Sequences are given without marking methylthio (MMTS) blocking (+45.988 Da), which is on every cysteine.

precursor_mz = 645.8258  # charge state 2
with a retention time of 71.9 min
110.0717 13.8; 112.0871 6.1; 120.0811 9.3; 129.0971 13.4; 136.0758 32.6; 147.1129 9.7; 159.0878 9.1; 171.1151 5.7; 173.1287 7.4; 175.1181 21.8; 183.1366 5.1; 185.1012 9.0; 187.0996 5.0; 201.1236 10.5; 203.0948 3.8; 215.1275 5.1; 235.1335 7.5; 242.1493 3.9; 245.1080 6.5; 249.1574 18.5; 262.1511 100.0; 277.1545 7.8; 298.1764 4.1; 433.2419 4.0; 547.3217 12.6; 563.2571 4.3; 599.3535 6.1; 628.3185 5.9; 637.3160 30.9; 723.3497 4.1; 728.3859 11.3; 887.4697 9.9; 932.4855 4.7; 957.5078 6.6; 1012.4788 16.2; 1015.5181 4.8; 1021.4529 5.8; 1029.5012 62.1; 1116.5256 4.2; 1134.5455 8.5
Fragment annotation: y2 (262.1511) | b8 (1029.5012) | p-NH3^2 (637.3160) | y1 (175.1181) | b8-NH3 (1012.4788) | b6 (728.3859) | internal IS (201.1236) | y9 (1134.5455) | internal IS-CO (173.1287) | imm R-NH3 (112.0871) | b5 (599.3535) | y8 (1021.4529) | y4 (563.2571) | b9 (1116.5256)
Best match: RISLEEWDSR, confident, 99%
Error: +0.5 ppm
Residues whose order the peaks leave open: S3-E5, W7-D8

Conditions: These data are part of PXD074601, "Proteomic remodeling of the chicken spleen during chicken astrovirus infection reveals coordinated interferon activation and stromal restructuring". The biological source of the sample is Gallus gallus. Sample details: strain: specific-pathogen-free White Leghorn; material: spleen; time: 4 days post-infection. Digested with trypsin. Data acquired on Q Exactive.